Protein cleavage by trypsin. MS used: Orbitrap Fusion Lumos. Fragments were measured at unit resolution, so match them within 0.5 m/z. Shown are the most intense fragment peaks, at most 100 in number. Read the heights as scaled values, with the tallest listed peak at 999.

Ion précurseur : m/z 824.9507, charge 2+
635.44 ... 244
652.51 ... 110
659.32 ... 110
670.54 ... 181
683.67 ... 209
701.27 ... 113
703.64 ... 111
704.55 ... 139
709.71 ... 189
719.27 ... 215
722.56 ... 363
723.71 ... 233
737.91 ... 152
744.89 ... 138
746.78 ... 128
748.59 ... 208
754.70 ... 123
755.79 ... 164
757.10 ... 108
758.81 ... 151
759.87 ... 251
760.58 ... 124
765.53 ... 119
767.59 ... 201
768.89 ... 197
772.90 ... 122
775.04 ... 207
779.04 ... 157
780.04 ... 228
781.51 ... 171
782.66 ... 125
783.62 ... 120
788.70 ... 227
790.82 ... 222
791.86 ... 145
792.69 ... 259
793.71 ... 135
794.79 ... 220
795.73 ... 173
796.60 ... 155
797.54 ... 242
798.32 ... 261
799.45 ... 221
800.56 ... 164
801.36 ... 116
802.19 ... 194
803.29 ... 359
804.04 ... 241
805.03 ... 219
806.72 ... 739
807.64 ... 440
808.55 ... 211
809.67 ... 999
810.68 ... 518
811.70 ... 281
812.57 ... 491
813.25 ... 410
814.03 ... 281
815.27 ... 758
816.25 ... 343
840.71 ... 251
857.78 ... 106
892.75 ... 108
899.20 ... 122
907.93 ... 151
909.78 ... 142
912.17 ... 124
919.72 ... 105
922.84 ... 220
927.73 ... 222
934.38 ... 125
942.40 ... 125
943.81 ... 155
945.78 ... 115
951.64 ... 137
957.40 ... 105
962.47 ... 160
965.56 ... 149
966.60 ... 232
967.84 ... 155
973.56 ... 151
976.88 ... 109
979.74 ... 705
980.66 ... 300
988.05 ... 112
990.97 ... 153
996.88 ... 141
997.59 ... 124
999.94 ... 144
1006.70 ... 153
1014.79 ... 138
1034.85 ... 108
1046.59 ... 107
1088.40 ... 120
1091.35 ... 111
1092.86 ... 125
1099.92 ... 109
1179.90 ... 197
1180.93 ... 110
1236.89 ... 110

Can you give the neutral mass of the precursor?
1647.887 Da. Working: subtract the proton mass 1.00728 from the m/z, then multiply by 2.

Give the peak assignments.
{"635.44": "y(5)", "722.56": "y(6)", "809.67": "y(7)", "979.74": "y(9)", "1092.86": "y(10)", "1179.90": "y(11)", "670.54": "b(7)", "840.71": "b(9)", "927.73": "b(10)", "1014.79": "b(11)", "652.51": "b(7)-H2O", "810.68": "y(7) isotope", "980.66": "y(9) isotope", "1180.93": "y(11) isotope"}

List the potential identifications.
VIAGESLGISSPVYTR
Assignment confidence: 99%
Also possible: none close

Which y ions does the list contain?
y5, y6, y7, y9, y10 and y11.

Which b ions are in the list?
b7, b9, b10 and b11.